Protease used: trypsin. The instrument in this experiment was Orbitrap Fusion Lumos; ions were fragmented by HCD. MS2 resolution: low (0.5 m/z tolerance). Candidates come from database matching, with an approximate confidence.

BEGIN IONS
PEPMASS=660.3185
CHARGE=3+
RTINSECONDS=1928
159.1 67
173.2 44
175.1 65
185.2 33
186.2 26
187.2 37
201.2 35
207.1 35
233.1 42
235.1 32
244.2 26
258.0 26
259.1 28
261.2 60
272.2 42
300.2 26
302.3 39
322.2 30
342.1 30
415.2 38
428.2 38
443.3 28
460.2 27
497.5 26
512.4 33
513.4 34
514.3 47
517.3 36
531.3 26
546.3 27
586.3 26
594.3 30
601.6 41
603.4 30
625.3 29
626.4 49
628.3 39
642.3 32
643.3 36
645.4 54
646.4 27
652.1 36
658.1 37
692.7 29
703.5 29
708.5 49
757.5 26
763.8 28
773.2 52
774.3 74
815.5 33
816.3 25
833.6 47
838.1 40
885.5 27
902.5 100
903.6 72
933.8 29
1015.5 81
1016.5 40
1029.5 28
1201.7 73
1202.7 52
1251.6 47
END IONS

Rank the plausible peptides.
ACMEETLWLQENIRDK
Assignment confidence: very high, 99%
Could also be: nothing close

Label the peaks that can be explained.
159.1,Imm-W
175.1,b(2)
244.2,y(2)-H2O
531.3,y(4)
594.3,b(10)-H2O 2+
601.6,y(9) 2+
603.4,b(10) 2+
645.4,y(5)
646.4,y(5) iso1
658.1,y(10) 2+
708.5,y(11) 2+
757.5,y(6)-NH3
773.2,y(12) 2+
774.3,y(6)
885.5,y(7)-NH3
902.5,y(7)
903.6,y(7) iso1
1015.5,y(8)
1016.5,y(8) iso1
1201.7,y(9)
1202.7,y(9) iso1